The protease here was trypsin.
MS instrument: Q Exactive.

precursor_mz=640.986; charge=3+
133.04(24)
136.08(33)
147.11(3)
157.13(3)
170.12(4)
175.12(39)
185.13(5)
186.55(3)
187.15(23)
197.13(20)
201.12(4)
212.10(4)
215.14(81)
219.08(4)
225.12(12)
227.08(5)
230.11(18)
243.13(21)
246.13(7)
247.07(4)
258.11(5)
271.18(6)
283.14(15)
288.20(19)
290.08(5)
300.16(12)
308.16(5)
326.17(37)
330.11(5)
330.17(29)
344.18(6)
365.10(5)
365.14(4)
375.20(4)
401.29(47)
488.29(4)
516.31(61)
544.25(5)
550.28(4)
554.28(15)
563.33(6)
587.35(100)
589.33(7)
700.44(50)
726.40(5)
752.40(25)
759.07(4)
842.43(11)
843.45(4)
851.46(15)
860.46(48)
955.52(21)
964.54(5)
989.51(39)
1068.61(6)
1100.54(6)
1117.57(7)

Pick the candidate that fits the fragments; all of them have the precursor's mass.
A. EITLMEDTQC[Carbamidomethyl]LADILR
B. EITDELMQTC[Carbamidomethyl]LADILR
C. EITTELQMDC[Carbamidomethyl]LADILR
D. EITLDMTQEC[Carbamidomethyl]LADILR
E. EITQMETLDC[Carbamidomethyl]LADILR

Selected: D, EITLDMTQEC[Carbamidomethyl]LADILR.

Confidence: almost certain
Annotation: immonium C(cam) (133.04); int(LA-CO) (157.13); y1 (175.12); int(LA) (185.13); int(TQ-H2O) (212.10); a2 (215.14); int(DM-CO) (219.08); b2-H2O (225.12); int(TQ) (230.11); b2 (243.13); int(DM) (247.07); int(QE) (258.11); y2-NH3 (271.18); y2 (288.20); int(EC[Carbamidomethyl]) (290.08); int(LAD) (300.16); b3-H2O (326.17); int(TLD) (330.17); b3 (344.18); y3 (401.29); y4 (516.31); y9-H2O(2+) (550.28); b5-H2O (554.28); y5 (587.35); y6 (700.44); y7 (860.46); y8 (989.51); y9-NH3 (1100.54); y9 (1117.57)
Probable co-eluting peptide: ASIDRLDAILVYTLAER (3+), giving y5 (589.33); y6 (752.40); b8 (842.43); y7 (851.46); b9 (955.52); y8 (964.54); b10 (1068.61)